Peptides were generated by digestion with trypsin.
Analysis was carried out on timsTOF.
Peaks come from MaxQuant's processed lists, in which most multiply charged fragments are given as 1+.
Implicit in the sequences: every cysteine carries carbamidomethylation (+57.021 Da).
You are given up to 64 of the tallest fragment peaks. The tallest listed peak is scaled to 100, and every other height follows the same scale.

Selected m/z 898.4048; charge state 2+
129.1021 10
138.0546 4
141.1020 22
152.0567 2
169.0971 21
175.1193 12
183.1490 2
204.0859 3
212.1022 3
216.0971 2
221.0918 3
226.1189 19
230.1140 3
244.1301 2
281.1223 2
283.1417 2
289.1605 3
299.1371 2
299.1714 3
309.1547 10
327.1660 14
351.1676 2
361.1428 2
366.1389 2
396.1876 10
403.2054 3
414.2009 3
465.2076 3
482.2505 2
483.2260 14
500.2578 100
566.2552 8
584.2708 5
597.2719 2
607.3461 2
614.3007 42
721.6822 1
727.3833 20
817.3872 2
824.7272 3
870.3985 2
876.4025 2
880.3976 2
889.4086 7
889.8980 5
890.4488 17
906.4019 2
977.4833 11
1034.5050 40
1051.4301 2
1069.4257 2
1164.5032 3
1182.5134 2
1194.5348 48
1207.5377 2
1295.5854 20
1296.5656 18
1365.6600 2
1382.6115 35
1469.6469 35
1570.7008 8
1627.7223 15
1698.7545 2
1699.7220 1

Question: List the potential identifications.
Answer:
1) PAGTSSTCGSYLNPNNR - 0.99

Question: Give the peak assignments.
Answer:
ion	m/z
y1	175.12
y2	289.16
y3	403.21
y4	500.26
y5	614.30
y6	727.38
y7	890.45
y8	977.48
y9	1034.51
y10	1194.53
y11	1295.59
y12	1382.61
y13	1469.65
y14	1570.70
y15	1627.72
y16	1698.75
b2	169.10
b3	226.12
b4	327.17
b5	414.20
b11	1069.43
b12	1182.51
b13	1296.57
y4-H2O	482.25
y5-NH3	597.27
b4-H2O	309.15
b5-H2O	396.19
b6-H2O	483.23
b7-H2O	584.27
b12-H2O	1164.50
a2	141.10
a4	299.17
precursor-H2O 2+	889.41
precursor-NH3 2+	889.90
internal NP	212.10
internal AGT	230.11